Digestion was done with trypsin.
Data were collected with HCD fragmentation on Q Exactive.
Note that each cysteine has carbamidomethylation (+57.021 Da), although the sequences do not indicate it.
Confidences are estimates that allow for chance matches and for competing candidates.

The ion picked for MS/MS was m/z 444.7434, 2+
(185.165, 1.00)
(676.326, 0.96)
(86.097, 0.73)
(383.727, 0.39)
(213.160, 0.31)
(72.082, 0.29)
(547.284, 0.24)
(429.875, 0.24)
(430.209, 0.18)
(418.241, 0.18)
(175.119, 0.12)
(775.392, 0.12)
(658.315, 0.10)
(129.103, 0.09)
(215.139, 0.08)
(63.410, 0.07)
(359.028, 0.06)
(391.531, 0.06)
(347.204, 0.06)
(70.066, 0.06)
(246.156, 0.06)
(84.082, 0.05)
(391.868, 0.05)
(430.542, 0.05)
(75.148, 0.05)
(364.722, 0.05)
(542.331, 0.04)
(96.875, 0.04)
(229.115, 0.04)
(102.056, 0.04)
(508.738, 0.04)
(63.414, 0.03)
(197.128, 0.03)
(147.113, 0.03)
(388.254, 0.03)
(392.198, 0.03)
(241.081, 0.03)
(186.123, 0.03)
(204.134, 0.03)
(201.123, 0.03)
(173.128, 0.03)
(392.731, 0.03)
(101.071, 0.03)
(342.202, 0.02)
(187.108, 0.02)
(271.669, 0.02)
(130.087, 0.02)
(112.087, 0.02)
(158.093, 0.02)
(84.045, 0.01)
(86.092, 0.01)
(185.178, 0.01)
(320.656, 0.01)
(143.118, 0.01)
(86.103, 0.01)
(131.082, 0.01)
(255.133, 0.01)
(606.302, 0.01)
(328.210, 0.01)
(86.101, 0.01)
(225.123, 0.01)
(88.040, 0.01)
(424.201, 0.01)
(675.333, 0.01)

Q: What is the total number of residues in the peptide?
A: It contains 8 residues.

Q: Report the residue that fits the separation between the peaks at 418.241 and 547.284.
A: The gap equals 129.043 and corresponds to glutamate (E), which has a residue mass of 129.043.

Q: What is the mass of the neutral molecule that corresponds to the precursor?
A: 887.472 Da, i.e. (m/z − 1.00728) × 2.

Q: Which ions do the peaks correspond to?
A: 175.119 -> y1+ +R, 246.156 -> y2+ +A, 347.204 -> y3+ +T, 418.241 -> y4+ +A, 547.284 -> y5+ +E, 676.326 -> y6+ +E, 775.392 -> y7+ +V, 213.160 -> b2+ +LV, 342.202 -> b3+ +E, 158.093 -> y1-NH3+, 658.315 -> y6-H2O+, 185.165 -> a2+, 72.082 -> imm V, 84.045 -> imm E-H2O, 86.097 -> imm L/I, 102.056 -> imm E, 112.087 -> imm R-NH3

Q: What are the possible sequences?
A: LVEEATAR (confidence 99%)

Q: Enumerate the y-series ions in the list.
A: y1, y2, y3, y4, y5, y6 and y7.

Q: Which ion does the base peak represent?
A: m/z 185.165 is labelled a2+, which refers to the first 2 residues (LV), charge 1+, minus CO.

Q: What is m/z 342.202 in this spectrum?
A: The signal at m/z 342.202 is annotated b3+: the first 3 residues (LVE), charge 1+.

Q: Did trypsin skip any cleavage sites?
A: The peptide contains none.